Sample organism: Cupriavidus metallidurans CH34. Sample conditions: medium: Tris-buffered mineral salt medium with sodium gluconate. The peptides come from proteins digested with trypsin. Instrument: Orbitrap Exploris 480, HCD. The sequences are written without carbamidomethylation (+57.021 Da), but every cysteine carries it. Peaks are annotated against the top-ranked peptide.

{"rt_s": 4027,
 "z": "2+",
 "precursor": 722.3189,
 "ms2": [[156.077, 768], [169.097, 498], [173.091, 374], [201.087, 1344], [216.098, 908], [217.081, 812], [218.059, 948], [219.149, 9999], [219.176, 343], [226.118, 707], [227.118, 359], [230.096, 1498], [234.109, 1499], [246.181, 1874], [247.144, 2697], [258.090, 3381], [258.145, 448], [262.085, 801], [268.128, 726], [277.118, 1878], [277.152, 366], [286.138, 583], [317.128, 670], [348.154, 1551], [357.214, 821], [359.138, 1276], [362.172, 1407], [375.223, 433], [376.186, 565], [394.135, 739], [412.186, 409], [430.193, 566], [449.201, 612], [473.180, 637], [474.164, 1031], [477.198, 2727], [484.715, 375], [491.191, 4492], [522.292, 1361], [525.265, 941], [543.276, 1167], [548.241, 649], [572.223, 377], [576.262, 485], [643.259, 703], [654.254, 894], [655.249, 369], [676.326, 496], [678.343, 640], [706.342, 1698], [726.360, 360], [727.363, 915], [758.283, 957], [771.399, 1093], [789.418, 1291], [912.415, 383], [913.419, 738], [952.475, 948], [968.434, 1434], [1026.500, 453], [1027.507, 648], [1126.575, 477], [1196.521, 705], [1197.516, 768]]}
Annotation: 156.077 y1 +H | 227.118 y2 +A | 412.186 y4 +QG | 572.223 y5 +C | 643.259 y6 +A | 758.283 y7 +D | 968.434 y9 +PL | 484.715 y9^2 | 1197.516 y11 +DN | 247.144 b2 +VF | 362.172 b3 +D | 219.149 a2
Match: VFDNPLDACQGAH (secure)
Mods: only the fixed ones | Formula: C61H90N18O21S | Mass error: -1.1 ppm | Bond coverage: 9 of 12 | Source protein: Ornithine carbamoyltransferase (argF, Q1LJA1) | Position in protein: 206-218 | Taxon: Cupriavidus metallidurans | Neutral mass: 1442.623 Da | Cleavage: one end was not made by the enzyme